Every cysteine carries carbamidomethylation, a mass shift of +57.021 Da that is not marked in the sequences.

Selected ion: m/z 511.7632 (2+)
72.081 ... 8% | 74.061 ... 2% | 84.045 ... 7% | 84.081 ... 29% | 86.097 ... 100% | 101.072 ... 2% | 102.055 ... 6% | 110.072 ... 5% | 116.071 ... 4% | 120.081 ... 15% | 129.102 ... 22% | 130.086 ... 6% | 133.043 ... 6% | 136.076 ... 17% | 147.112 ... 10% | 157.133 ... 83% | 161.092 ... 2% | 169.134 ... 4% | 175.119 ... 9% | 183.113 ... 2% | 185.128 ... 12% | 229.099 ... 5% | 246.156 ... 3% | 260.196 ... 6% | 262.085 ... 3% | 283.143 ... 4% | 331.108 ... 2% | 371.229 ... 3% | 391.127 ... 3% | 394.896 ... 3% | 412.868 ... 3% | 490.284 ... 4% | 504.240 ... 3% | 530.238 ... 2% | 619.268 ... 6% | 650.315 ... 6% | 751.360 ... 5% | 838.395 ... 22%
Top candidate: AISTCTELK [99%]
Elemental formula: C42H75N11O16S; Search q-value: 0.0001; Order not shown by the fragments: A1-I2, T6-E7
Fragment annotation: 147.112 y1 +K; 260.196 y2 +L; 490.284 y4 +TE; 650.315 y5 +C; 751.360 y6 +T; 838.395 y7 +S; 185.128 b2 +AI; 129.102 y1-H2O; 130.086 y1-NH3; 371.229 y3-H2O; 157.133 a2; 262.085 int. TC; 391.127 int. CTE; 74.061 T immonium; 84.045 E-H2O immonium; 84.081 K-NH3 immonium; 86.097 L/I immonium; 102.055 E immonium; 133.043 C(cam) immonium

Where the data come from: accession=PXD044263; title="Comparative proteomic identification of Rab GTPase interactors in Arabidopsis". The sample analysed here came from Arabidopsis thaliana. enzyme=trypsin. What were the spectra measured on? Q Exactive.